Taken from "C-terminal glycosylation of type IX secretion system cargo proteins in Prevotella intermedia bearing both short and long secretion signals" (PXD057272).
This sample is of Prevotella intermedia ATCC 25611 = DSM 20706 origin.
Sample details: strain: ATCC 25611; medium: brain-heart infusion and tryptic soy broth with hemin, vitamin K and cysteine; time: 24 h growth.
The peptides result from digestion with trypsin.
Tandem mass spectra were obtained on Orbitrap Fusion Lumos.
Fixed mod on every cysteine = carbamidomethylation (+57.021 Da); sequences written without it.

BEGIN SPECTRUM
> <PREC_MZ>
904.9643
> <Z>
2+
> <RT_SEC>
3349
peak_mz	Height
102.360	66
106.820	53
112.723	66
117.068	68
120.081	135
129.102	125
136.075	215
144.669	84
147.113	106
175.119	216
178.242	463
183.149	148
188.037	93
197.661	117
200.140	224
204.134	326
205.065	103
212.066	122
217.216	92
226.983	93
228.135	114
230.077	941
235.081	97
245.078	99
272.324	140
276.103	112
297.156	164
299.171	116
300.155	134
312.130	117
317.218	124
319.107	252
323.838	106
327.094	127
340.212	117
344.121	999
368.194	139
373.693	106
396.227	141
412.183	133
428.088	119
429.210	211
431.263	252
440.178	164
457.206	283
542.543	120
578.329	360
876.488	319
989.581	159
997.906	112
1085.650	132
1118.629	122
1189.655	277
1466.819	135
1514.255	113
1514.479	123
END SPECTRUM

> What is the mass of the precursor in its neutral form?
The m/z less the proton mass (1.00728), all multiplied by 2, is 1807.914 Da.

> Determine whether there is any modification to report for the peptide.
No, there is none to report.

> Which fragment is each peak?
y1 +K 147.113
y2 +G 204.134
y3 +L 317.218
y4 +N 431.263
y5 +F 578.329
y8 +GLQ 876.488
y9 +L 989.581
y10 +E 1118.629
y11 +A 1189.655
b2 +DN 230.077
b3 +N 344.121
b4 +L 457.206
y1-H2O 129.102
b2-H2O 212.066
b3-NH3 327.094
b4-NH3 440.178
a4 429.210
int NL-CO 200.140
int NL 228.135
int GLQ 299.171
int ELG 300.155
imm(F) 120.081
imm(Y) 136.075

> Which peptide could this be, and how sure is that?
DNNLYAELGLQFNLGK, 99%

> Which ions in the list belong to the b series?
b2, b3 and b4.

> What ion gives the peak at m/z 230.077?
The peak at m/z 230.077 belongs to b2, i.e. the first 2 residues (DN), charge 1+.